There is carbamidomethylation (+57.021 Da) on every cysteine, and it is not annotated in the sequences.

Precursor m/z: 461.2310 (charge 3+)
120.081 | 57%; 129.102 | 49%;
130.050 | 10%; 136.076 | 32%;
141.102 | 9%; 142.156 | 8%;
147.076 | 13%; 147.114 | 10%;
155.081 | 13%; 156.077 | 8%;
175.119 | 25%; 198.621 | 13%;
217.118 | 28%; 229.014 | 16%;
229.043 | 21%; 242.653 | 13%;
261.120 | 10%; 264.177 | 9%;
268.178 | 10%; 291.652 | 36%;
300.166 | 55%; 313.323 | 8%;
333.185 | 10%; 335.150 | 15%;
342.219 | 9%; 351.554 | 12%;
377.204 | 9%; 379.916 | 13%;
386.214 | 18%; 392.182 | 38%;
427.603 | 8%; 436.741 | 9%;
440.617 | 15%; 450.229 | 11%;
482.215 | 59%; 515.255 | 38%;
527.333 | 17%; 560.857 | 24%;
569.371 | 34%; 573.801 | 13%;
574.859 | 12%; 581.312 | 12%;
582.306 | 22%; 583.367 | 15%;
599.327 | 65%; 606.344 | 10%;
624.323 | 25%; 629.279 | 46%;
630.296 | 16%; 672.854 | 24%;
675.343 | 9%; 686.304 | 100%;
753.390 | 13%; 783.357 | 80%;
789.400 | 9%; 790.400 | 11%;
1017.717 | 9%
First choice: KRQADPGFFCR
Reliability: confident
Not ruled out: -
Mods: only the fixed ones; Explained intensity: 53%; Source protein: Phosphomevalonate kinase (PMVK, Q15126); Taxon: Homo sapiens; Observed mass: 1380.671 Da
Peak identities: 120.081: imm(F) | 155.081: internal PG | 175.119: y1 | 198.621: b3-NH3++ | 242.653: b4++ | 268.178: b2-NH3 | 291.652: b5-NH3++ | 300.166: b5++ | 335.150: y2 | 377.204: b7++ | 392.182: y6++ | 482.215: y3 | 581.312: b5-H2O | 582.306: b5-NH3 | 599.327: b5 | 629.279: y4 | 686.304: y5 | 753.390: b7 | 783.357: y6

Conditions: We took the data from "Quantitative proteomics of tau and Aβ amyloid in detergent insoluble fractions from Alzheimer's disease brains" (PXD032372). Species: Homo sapiens. Proteolysis was carried out with Lys-N. The peptide ions were fragmented by HCD; the mass spectrometer was Orbitrap Eclipse.